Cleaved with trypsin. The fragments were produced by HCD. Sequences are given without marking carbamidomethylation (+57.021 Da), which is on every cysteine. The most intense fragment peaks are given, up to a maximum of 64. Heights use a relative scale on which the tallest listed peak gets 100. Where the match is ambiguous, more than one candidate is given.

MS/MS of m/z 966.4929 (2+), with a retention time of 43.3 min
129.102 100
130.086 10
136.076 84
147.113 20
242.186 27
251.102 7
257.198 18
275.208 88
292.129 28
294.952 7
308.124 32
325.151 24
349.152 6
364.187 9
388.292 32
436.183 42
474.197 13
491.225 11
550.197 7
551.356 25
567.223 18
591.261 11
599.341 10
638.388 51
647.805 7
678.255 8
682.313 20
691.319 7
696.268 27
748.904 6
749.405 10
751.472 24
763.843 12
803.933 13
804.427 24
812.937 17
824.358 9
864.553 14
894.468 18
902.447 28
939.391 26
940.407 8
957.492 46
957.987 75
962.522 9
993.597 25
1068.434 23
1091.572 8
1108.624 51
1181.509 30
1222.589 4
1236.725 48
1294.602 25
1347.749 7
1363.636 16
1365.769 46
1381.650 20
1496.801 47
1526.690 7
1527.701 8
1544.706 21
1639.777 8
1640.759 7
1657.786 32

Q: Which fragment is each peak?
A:
y1-H2O 129.102
y1-NH3 130.086
immonium Y 136.076
y1 147.113
int IK 242.186
int SY 251.102
y2-H2O 257.198
y2 275.208
int YQ 292.129
b3 308.124
int GYQ 349.152
int LSY 364.187
y3 388.292
b4 436.183
b5-NH3 550.197
y4 551.356
b5 567.223
b10(2+) 591.261
y5 638.388
b11(2+) 647.805
b6-H2O 678.255
b12-H2O(2+) 682.313
b12(2+) 691.319
b6 696.268
y12(2+) 748.904
y12(2+)+i 749.405
y6 751.472
b13-H2O(2+) 763.843
y13-H2O(2+) 803.933
y13-NH3(2+) 804.427
y13(2+) 812.937
b7 824.358
y7 864.553
y14(2+) 894.468
b8 939.391
prec-H2O(2+) 957.492
prec-NH3(2+) 957.987
y8 993.597
b9 1068.434
y9 1108.624
b10 1181.509
y10 1236.725
b11 1294.602
y11-H2O 1347.749
b12-H2O 1363.636
y11 1365.769
y12 1496.801
b13-H2O 1526.690
b13-H2O+i 1527.701
b13 1544.706
b14-H2O 1639.777
b14-NH3 1640.759
b14 1657.786

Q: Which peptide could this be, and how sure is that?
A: SGYQMEKDELLSYIKK (99%)

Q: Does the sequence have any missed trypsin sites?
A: The missed-cleavage count is 2, with no cut after K7 and K15.

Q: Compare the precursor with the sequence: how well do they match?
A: The m/z calculates to 966.4928, so the error is +0.1 ppm.

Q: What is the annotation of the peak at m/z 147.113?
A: m/z 147.113: y1, the last residue (K), charge 1+.